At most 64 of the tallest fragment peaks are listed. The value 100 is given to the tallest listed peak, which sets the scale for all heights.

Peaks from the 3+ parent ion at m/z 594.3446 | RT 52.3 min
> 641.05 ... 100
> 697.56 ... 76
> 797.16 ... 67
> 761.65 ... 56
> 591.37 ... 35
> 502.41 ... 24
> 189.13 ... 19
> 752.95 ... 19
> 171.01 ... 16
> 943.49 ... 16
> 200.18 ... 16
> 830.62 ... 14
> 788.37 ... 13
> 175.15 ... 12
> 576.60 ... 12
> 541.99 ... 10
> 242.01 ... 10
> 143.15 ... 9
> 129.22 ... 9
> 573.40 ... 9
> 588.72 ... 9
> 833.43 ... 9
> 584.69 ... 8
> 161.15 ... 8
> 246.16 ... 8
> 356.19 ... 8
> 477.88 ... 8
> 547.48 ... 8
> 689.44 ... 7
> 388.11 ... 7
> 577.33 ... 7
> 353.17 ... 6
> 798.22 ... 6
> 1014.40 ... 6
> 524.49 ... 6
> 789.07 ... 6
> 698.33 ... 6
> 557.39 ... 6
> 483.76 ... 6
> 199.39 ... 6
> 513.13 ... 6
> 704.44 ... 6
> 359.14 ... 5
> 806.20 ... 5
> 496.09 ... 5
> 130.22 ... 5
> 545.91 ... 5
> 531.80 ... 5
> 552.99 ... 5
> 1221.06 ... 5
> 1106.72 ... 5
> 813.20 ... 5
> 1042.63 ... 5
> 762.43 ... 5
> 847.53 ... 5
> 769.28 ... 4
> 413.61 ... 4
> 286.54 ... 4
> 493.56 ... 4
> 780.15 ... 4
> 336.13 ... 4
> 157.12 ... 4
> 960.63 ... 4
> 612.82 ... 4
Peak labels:
| m/z | ion |
|---|---|
| 175.15 | y1 |
| 704.44 | y5 |
| 477.88 | y7^2+ |
| 541.99 | y8^2+ |
| 591.37 | y9^2+ |
| 641.05 | y10^2+ |
| 697.56 | y11^2+ |
| 761.65 | y12^2+ |
| 797.16 | y13^2+ |
| 847.53 | y14^2+ |
| 189.13 | b2 |
| 388.11 | b4 |
| 157.12 | y1-H2O |
| 171.01 | b2-H2O |
| 242.01 | b3-H2O |
| 161.15 | a2 |
| 752.95 | y12-NH3^2+ or y12-H2O^2+ |
| 588.72 | precursor-H2O^3+ |
Leading candidate: STAQLVVQHLPYLRR
Match probability: 99%
Modifications: none
Bonds covered: 10 of 14
Source protein: Regulatory protein PhyR (phyR, A0A1S1P885)
Neutral mass: 1780.012 Da
Order taken from the database: H9-L10, P11-R14

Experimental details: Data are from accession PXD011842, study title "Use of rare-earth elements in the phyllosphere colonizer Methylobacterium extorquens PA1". Species of origin: Methylorubrum extorquens PA1. Sample details: strain: PA1; material: bacterial cells. Cleaved with trypsin. Instrument and fragmentation method: Orbitrap Fusion, HCD. Fragment m/z values are accurate only to about 0.5.